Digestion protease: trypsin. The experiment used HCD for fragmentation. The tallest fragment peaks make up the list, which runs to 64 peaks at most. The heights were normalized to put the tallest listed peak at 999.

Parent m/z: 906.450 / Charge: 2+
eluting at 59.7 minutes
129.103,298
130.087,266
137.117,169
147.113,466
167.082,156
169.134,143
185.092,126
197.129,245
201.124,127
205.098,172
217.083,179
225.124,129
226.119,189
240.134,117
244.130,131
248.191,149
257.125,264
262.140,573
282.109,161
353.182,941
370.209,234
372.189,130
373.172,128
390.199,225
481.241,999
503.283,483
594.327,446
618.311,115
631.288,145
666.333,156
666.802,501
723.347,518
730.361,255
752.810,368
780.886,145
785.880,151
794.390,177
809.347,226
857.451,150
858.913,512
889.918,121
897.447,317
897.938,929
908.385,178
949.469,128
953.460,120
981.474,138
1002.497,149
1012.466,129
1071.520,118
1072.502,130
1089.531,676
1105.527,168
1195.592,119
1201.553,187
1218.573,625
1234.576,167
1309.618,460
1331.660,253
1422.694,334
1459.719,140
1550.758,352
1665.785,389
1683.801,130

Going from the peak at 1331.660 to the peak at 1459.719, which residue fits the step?
Spacing 128.059 -> glutamine (Q), residue mass 128.059.

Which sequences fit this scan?
(-17.03)-QIQQLESNNRDLQDK (99%)

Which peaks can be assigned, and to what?
* 129.103 = y1-18
* 130.087 = y1-17
* 147.113 = y1
* 197.129 = a2
* 217.083 = int(ES)
* 225.124 = b2
* 244.130 = y2-18
* 257.125 = int(QQ)
* 262.140 = y2
* 353.182 = b3
* 370.209 = int(IQQ)
* 372.189 = y3-18
* 373.172 = y3-17
* 390.199 = y3
* 481.241 = b4
* 503.283 = y4
* 594.327 = b5
* 618.311 = y5
* 666.333 = y11^2
* 730.361 = y12^2
* 785.880 = y13-17^2
* 794.390 = y13^2
* 897.447 = p-18^2
* 897.938 = p-17^2
* 1002.497 = y8
* 1071.520 = y9-18
* 1072.502 = y9-17
* 1089.531 = y9
* 1201.553 = y10-17
* 1218.573 = y10
* 1309.618 = b11
* 1331.660 = y11
* 1422.694 = b12
* 1459.719 = y12
* 1550.758 = b13
* 1665.785 = b14